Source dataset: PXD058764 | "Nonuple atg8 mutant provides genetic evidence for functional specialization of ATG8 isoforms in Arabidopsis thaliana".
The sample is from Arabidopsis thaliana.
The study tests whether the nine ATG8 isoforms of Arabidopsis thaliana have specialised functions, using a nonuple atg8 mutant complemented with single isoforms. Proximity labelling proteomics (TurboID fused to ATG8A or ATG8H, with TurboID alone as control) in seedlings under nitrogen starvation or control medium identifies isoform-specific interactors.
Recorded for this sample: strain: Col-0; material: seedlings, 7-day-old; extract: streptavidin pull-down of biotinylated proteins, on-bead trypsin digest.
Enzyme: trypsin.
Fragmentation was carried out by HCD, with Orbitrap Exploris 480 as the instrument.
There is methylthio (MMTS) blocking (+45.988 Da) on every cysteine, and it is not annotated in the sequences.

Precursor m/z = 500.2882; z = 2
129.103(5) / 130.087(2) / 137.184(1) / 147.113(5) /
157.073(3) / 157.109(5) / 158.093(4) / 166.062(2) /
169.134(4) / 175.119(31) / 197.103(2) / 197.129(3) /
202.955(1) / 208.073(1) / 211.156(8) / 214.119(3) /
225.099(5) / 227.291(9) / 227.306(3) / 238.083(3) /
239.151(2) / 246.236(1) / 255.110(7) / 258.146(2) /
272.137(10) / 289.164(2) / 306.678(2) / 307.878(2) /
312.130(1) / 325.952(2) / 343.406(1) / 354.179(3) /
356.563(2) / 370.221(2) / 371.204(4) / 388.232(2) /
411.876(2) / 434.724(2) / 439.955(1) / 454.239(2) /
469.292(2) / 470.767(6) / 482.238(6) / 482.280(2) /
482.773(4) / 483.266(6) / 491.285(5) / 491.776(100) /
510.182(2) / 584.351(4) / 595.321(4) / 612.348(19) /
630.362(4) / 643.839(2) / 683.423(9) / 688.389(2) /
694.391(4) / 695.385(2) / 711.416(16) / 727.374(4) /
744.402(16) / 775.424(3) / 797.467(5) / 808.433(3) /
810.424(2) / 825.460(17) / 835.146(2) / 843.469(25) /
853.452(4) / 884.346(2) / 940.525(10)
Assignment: RVNEIVNR [99%]
Modified residues: none
Chemical formula: C41H74N16O13
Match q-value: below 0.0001
Order not fixed by the main ion series: E4-I5
Peak assignments: 157.109 is y1-18, 158.093 is y1-17, 175.119 is y1, 214.119 is int VN, 239.151 is b2-17, 272.137 is y2-17, 289.164 is y2, 306.678 is b5^2, 370.221 is b3, 371.204 is y3-17, 388.232 is y3, 482.238 is b4-17, 491.285 is precursor-18^2, 491.776 is precursor-17^2, 584.351 is a5, 595.321 is b5-17, 612.348 is b5, 630.362 is y5, 683.423 is a6, 694.391 is b6-17, 711.416 is b6, 727.374 is y6-17, 744.402 is y6, 797.467 is a7, 808.433 is b7-17, 825.460 is b7, 843.469 is y7